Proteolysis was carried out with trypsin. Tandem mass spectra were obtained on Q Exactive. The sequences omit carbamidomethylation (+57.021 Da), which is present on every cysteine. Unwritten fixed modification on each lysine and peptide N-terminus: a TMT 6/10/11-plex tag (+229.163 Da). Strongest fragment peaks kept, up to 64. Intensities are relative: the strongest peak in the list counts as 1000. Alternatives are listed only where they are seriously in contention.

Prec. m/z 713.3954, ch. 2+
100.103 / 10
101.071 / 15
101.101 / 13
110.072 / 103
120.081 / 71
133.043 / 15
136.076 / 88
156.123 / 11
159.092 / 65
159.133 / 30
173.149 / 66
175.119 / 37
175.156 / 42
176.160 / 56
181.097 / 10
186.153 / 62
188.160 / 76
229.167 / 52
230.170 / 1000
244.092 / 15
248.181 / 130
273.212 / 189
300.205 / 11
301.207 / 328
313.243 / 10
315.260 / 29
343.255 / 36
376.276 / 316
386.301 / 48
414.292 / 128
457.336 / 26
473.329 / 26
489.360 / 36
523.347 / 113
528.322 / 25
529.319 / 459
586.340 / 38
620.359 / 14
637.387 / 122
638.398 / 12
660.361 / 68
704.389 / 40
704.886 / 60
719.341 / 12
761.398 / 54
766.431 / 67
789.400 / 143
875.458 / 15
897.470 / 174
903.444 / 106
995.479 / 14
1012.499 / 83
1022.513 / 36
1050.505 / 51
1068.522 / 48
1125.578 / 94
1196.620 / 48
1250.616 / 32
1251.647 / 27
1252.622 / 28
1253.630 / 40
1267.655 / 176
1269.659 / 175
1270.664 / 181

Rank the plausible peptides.
1. ALDMENFK (confidence 99%)

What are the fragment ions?
120.081 imm. F; 230.170 tag ion; 244.092 internal-EN; 273.212 a1; 301.207 b1; 376.276 y1; 386.301 a2; 414.292 b2; 523.347 y2; 529.319 b3; 620.359 y3-NH3; 637.387 y3; 660.361 b4; 704.389 p-H2O^2; 704.886 p-NH3^2; 766.431 y4; 789.400 b5; 897.470 y5; 903.444 b6; 995.479 y6-NH3; 1012.499 y6; 1022.513 a7; 1050.505 b7; 1125.578 y7

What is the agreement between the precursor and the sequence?
The m/z should be 713.3942 in theory, so the error is +1.6 ppm.

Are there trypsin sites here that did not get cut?
None.

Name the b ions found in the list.
b1, b2, b3, b4, b5, b6 and b7.

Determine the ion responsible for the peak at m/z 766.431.
Ion: y4. m/z: 766.431. Corresponds to the last 4 residues (ENFK), charge 1+.